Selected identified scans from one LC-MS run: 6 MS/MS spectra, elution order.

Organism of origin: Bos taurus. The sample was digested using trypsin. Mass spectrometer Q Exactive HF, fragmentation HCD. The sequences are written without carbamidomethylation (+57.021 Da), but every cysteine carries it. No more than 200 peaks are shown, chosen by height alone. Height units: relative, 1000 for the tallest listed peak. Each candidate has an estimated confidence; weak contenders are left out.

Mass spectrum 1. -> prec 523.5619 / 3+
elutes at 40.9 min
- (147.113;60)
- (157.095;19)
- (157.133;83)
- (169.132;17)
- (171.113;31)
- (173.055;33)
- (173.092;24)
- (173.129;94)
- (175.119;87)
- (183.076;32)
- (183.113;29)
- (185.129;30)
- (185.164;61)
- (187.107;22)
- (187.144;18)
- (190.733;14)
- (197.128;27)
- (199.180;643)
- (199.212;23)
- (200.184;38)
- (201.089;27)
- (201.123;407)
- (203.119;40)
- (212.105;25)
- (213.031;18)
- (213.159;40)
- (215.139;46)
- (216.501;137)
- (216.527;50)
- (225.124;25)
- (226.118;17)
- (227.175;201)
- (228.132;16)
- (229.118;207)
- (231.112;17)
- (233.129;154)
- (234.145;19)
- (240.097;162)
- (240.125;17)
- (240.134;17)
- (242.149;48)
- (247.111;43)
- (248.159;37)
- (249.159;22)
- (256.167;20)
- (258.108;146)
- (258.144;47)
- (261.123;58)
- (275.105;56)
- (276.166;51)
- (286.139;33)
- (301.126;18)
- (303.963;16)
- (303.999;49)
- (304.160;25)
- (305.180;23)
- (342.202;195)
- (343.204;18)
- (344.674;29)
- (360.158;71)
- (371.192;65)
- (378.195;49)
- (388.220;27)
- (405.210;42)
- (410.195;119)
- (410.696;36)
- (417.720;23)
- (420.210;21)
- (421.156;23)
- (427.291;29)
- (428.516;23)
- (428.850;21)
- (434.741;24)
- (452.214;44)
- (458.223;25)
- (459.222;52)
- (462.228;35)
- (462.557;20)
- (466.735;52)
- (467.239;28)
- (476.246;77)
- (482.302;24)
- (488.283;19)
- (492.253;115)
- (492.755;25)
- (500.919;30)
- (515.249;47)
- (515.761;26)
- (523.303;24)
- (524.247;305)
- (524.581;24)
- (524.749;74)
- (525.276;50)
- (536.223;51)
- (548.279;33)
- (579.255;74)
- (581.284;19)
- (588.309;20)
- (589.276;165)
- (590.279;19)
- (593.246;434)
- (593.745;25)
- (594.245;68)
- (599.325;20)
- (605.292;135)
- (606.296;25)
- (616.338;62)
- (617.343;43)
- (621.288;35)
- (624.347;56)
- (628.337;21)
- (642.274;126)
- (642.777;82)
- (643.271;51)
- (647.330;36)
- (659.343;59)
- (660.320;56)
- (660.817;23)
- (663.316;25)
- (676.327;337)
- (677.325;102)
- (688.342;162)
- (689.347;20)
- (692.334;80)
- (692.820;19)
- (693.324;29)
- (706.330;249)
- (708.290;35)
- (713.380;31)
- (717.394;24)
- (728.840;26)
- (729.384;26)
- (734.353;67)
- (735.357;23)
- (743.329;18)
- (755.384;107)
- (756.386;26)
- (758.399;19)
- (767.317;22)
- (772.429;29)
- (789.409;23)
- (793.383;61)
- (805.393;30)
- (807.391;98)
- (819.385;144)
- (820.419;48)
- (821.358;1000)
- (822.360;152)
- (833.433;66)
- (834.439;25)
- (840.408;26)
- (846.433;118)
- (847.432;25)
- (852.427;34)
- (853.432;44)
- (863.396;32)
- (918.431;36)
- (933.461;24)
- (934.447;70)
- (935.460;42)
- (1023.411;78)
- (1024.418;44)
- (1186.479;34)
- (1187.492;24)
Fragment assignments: 147.113 y1, 248.159 y2, 548.279 y4, 663.316 y5, 734.353 y6, 863.396 y7, 1023.411 y8, 1186.479 y9, 642.274 y10^2+, 428.516 y10^3+, 173.055 b2, 286.139 b3, 258.144 a3, 428.850 y10^3+ iso1, 642.777 y10^2+ iso1, 735.357 y6 iso1, 1024.418 y8 iso1, 1187.492 y9 iso1
Likeliest peptide: DGLPYCEADYHTK (prob. 0.90)
Backbone bonds with an ion: 10 of 12 | Taxon: Bos taurus | Neutral mass: 1567.664 Da | Stretches of unproven order: D1-G2, Y10-H11
Likely also present: AAPRGEAAGAVQELAR (3+, m/z 522.95): 175.119 y1, 240.134 b3, 488.283 y4, 616.338 y5, 852.427 b10

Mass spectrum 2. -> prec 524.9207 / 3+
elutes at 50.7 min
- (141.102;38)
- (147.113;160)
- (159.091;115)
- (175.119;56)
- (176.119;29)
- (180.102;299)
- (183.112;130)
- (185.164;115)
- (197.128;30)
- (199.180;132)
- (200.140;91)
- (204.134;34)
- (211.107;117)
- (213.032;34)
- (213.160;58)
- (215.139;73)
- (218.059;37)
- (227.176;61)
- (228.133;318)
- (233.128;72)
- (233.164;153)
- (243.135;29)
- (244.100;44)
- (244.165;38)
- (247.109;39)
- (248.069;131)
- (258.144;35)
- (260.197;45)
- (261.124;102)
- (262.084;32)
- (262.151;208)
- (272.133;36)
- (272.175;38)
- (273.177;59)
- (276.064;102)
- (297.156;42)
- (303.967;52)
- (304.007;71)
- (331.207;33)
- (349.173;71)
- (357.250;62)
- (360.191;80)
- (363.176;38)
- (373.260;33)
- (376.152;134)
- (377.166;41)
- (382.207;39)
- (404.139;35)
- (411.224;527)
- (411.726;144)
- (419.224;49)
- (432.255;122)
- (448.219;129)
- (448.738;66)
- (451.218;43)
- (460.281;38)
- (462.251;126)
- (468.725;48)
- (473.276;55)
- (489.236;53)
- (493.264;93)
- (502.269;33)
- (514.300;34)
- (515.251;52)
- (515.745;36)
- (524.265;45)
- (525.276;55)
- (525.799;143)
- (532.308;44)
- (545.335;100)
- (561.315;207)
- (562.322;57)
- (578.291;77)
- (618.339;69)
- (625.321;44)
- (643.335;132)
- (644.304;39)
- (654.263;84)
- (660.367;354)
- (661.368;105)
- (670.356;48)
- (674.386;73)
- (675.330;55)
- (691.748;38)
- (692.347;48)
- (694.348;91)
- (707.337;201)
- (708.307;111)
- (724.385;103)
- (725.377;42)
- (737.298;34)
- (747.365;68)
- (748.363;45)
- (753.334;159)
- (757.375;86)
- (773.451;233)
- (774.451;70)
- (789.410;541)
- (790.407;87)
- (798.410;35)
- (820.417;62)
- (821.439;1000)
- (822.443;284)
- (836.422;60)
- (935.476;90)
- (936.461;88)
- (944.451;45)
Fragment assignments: 147.113 y1, 260.197 y2, 578.291 y5, 707.337 y6, 820.417 y7, 654.263 b5, 753.334 b6, 377.166 b6^2+, 514.300 y5-CH4SO, 643.335 y6-CH4SO, 489.236 b8-H2O^2+, 159.091 Imm-W
Likeliest peptide: NWHTDVIEM(ox)NGIK (prob. 0.90)
Backbone bonds with an ion: 6 of 12 | Taxon: Bos taurus | Neutral mass: 1571.740 Da | Stretches of unproven order: N1-D5, M9-G11
Likely also present: FLEQLSGAGK (2+, m/z 525.28): 204.134 y2, 419.224 y5, 532.308 y6, 660.367 y7, 789.410 y8

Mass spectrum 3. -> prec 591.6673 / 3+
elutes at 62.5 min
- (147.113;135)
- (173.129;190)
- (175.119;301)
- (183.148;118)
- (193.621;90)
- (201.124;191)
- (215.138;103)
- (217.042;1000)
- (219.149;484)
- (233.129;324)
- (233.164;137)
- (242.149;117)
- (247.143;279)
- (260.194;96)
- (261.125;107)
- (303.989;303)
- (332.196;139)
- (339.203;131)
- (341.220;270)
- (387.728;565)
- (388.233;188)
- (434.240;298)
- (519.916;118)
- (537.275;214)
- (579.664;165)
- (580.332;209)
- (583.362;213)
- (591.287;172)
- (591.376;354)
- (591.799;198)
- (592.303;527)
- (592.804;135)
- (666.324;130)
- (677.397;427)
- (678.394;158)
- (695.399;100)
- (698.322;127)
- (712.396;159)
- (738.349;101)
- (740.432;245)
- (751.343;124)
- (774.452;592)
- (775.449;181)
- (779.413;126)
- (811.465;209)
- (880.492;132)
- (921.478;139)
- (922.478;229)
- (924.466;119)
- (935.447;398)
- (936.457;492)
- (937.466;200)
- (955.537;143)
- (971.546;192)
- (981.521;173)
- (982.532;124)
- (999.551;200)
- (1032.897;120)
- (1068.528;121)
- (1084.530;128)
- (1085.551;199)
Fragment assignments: 147.113 y1, 341.220 y3, 242.149 y5^2+, 677.397 y7, 339.203 y7^2+, 774.452 y8, 387.728 y8^2+, 740.432 b6, 811.465 b7, 999.551 b9, 880.492 b8-H2O, 215.138 a2, 971.546 a9, 434.240 int(PPPAA), 388.233 y8^2+ iso1, 678.394 y7 iso1, 775.449 y8 iso1
Likeliest peptide: EIRDLLASTPPPAAPPK (prob. 0.90)
Backbone bonds with an ion: 7 of 16 | Taxon: Bos taurus | Neutral mass: 1771.980 Da | Stretches of unproven order: E1-L6, S8-T9

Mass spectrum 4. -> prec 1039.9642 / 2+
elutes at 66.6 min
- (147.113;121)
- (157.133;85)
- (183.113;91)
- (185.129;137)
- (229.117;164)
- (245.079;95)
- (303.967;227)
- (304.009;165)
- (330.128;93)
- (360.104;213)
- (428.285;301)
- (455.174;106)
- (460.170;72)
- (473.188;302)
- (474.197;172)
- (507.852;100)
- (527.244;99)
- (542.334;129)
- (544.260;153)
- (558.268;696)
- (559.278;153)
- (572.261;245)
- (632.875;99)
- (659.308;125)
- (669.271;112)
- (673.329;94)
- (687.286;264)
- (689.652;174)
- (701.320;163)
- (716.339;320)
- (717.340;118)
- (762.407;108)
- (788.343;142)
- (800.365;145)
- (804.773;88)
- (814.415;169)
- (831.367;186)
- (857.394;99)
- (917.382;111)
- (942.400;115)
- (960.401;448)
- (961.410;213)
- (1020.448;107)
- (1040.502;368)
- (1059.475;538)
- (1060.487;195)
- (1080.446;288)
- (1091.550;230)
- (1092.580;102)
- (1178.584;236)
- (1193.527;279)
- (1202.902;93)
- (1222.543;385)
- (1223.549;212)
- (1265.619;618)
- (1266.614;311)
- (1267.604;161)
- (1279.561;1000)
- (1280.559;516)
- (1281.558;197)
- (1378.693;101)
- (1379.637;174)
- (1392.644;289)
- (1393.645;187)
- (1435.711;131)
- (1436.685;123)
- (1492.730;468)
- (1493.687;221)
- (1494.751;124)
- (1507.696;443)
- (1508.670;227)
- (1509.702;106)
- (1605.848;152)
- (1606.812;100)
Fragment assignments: 147.113 y1, 558.268 y5, 659.308 y6, 716.339 y7, 831.367 y8, 960.401 y9, 1059.475 y10, 1222.543 y11, 1279.561 y12, 1392.644 y13, 1507.696 y14, 229.117 b2, 473.188 b4, 572.261 b5, 687.286 b6, 800.365 b7, 857.394 b8, 1020.448 b9, 942.400 y9-H2O, 917.382 y17-NH3^2+, 455.174 b4-H2O, 669.271 b6-H2O, 544.260 a5, 245.079 int(DE), 330.128 int(DVD), 360.104 int(DED), 717.340 y7 iso1, 961.410 y9 iso1, 1060.487 y10 iso1, 1223.549 y11 iso1, 1280.559 y12 iso1, 1281.558 y12 iso2, 1393.645 y13 iso1
Likeliest peptide: LDEDVDLGYVEDGTPCGPK (prob. 0.99)
Backbone bonds with an ion: 13 of 18 | Taxon: Bos taurus | Neutral mass: 2077.914 Da | Stretches of unproven order: L1-D2, E3-D4, P15-P18

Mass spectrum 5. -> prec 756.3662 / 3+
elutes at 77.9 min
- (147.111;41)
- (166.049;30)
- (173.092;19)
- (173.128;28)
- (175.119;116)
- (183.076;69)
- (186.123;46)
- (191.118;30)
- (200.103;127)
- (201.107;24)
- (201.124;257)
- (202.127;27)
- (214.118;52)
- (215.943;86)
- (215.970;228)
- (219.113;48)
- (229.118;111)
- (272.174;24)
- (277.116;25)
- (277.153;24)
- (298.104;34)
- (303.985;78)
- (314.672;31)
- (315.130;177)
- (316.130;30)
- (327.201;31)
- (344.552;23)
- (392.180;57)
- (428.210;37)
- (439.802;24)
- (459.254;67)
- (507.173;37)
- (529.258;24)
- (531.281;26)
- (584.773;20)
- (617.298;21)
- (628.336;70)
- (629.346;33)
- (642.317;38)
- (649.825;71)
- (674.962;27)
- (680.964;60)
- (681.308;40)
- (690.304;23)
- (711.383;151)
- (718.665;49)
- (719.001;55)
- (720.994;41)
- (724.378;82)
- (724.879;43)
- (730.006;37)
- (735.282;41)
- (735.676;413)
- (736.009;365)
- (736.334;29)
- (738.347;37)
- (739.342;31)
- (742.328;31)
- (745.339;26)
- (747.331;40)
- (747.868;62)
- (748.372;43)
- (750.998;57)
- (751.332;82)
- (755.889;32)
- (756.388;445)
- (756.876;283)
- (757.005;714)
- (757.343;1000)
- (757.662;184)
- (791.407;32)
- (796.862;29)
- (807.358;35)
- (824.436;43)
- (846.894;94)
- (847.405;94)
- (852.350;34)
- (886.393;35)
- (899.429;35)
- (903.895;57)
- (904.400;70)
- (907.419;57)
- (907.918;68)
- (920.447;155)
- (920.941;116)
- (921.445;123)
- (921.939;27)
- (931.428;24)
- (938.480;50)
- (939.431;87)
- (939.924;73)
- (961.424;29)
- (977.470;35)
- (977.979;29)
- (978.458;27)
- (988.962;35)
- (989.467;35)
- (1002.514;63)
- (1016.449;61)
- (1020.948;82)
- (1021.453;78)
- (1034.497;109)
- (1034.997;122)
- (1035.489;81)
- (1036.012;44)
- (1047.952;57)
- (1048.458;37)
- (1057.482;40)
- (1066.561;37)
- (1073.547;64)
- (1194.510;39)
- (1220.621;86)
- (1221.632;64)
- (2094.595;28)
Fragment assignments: 147.111 y1, 459.254 y4, 1002.514 y9, 1073.547 y10, 1220.621 y11, 846.894 y15^2+, 920.447 y16^2+, 1034.497 y18^2+, 200.103 b2, 315.130 b3, 428.210 b4, 1194.510 b10, 173.092 y3-NH3^2+, 183.076 b2-NH3, 298.104 b3-NH3, 507.173 int(FEDD), 201.107 b2 iso1, 316.130 b3 iso1, 1034.997 y18^2+ iso1, 1221.632 y11 iso1
Likeliest peptide: AQDIFEDDIFATEANKPSQK (prob. 0.90)
Backbone bonds with an ion: 9 of 19 | Taxon: Bos taurus | Neutral mass: 2266.077 Da | Stretches of unproven order: A1-Q2, E6-I9, T12-K16, P17-Q19

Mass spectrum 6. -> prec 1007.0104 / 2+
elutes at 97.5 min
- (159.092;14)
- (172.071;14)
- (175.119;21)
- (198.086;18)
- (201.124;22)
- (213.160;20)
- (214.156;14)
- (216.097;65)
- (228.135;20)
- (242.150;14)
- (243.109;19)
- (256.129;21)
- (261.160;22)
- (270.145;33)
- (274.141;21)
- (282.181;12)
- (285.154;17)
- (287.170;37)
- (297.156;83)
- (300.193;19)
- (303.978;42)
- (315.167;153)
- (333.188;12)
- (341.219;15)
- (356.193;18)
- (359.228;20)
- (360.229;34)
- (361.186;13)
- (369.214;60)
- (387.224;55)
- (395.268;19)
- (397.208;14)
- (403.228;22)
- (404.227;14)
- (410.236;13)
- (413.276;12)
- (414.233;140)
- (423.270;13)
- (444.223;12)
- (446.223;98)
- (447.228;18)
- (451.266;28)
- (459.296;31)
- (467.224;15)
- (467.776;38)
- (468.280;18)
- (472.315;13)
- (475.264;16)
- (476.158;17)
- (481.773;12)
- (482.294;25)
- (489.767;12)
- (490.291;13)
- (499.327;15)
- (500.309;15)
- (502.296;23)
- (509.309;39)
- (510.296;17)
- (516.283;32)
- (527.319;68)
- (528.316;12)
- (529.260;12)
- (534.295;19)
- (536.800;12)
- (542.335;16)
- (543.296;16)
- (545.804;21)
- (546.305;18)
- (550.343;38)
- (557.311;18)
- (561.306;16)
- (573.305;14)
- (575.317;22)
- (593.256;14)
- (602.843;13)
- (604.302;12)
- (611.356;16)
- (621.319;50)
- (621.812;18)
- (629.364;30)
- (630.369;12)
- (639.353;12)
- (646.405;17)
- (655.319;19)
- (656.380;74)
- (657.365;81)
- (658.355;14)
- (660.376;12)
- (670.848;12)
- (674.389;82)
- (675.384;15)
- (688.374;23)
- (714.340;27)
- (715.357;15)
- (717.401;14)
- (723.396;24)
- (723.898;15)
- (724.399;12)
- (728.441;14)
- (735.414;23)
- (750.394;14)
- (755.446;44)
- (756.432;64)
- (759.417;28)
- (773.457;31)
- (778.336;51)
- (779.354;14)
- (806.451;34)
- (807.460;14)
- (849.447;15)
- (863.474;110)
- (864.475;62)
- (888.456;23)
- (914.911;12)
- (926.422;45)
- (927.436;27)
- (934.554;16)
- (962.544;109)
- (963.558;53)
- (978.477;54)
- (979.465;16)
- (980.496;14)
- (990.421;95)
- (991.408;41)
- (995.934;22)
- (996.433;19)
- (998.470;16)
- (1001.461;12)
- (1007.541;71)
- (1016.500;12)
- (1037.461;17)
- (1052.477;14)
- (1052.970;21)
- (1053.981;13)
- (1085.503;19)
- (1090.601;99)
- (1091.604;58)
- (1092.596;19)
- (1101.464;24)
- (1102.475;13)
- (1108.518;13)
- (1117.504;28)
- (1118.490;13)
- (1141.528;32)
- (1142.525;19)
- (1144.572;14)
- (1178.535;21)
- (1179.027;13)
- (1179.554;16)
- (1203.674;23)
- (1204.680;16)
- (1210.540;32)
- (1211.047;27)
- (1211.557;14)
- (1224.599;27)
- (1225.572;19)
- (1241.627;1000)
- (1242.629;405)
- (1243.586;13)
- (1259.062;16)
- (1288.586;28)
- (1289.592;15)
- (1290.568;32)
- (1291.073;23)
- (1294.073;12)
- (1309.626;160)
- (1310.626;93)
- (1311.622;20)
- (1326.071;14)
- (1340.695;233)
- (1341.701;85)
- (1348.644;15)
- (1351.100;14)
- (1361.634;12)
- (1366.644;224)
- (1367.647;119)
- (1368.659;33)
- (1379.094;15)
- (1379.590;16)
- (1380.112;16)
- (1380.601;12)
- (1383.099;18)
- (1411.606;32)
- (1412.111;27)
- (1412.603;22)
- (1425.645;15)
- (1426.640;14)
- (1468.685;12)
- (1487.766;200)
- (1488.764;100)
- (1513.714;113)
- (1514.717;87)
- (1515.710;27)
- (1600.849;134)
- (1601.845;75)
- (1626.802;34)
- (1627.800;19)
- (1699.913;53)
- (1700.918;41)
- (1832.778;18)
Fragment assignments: 175.119 y1, 333.188 y3, 475.264 y5, 604.302 y6, 978.477 y9, 1141.528 y10, 1309.626 y12, 655.319 y12^2+, 1366.644 y13, 1513.714 y14, 1626.802 y15, 201.124 b2, 387.224 b4, 500.309 b5, 1348.644 y13-H2O, 270.145 b3-H2O, 369.214 b4-H2O, 482.294 b5-H2O, 629.364 b6-H2O, 359.228 a4, 472.315 a5, 630.369 b6-H2O iso1, 1142.525 y10 iso1, 1310.626 y12 iso1, 1311.622 y12 iso2, 1367.647 y13 iso1, 1368.659 y13 iso2, 1514.717 y14 iso1, 1515.710 y14 iso2, 1627.800 y15 iso1
Likeliest peptide: ISSVLFGPAYTCLEAATGR (prob. 0.99)
Backbone bonds with an ion: 11 of 18 | Neutral mass: 2012.006 Da | Stretches of unproven order: I1-S2, S3-V4, P8-A9, T11-L13, T17-G18
Likely also present: NTVVLFVPQQEAWVVER (2+, m/z 1007.54): 216.097 b2, 315.167 b3, 403.228 y3, 414.233 b4, 527.319 b5, 674.389 b6, 759.417 y6, 773.457 b7, 888.456 y7, 1144.572 y9, 1241.627 y10, 1340.695 y11, 1487.766 y12, 1600.849 y13, 1699.913 y14